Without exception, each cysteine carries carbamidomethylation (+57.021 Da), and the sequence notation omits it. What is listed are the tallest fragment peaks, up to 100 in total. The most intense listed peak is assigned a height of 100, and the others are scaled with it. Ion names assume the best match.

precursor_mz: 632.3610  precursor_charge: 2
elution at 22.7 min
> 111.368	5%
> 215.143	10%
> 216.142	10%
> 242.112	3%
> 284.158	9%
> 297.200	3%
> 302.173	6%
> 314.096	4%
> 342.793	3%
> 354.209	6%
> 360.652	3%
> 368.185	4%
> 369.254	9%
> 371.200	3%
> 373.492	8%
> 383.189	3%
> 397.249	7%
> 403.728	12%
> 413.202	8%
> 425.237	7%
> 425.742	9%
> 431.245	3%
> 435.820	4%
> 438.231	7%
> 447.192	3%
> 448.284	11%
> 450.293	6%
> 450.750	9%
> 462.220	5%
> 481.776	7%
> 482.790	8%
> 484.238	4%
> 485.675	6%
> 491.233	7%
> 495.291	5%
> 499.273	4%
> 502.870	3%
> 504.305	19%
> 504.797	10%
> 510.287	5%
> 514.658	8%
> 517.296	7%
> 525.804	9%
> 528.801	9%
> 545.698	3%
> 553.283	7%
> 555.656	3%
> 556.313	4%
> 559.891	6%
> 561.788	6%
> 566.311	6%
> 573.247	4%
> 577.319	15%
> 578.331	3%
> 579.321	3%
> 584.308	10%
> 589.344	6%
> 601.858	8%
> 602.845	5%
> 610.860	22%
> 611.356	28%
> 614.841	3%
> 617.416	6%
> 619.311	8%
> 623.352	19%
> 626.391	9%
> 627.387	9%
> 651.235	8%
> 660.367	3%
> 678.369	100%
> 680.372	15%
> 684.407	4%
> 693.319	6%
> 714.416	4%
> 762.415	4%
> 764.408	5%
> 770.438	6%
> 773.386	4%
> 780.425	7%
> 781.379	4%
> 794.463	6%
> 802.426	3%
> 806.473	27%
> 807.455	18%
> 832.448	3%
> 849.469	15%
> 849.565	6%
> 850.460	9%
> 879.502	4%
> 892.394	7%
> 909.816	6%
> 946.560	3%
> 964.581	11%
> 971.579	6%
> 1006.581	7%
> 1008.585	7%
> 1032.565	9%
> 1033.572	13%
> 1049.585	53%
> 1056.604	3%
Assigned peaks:
| m/z | ion |
|---|---|
| 448.28 | y4 |
| 577.32 | y5 +E |
| 678.37 | y6 +T |
| 849.47 | y7 +K(+43.01) |
| 425.24 | y7++ |
| 481.78 | y8++ +I |
| 1049.59 | y9 +S |
| 215.14 | b2 +TL |
| 302.17 | b3 +S |
| 431.25 | y4-NH3 |
| 660.37 | y6-H2O |
| 832.45 | y7-NH3 |
| 1032.57 | y9-NH3 |
| 284.16 | b3-H2O |
| 397.25 | b4-H2O |
| 623.35 | p-H2O++ |
Rank 1: TLSIK(+43.01)TESTLK
Chance of being right: 90%
PTMs: carbamylation on K5 | Monoisotopic mass: 1262.7082 Da | Error: -0.6 ppm | Bond coverage: 6 of 10 | Measured neutral mass: 1262.707 Da | Stretches of unproven order: T1-L2, S8-K11

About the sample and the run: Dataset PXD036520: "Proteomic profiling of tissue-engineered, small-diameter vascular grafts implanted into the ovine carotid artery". Source species: Ovis aries. The protease used was trypsin. Spectra from timsTOF Pro.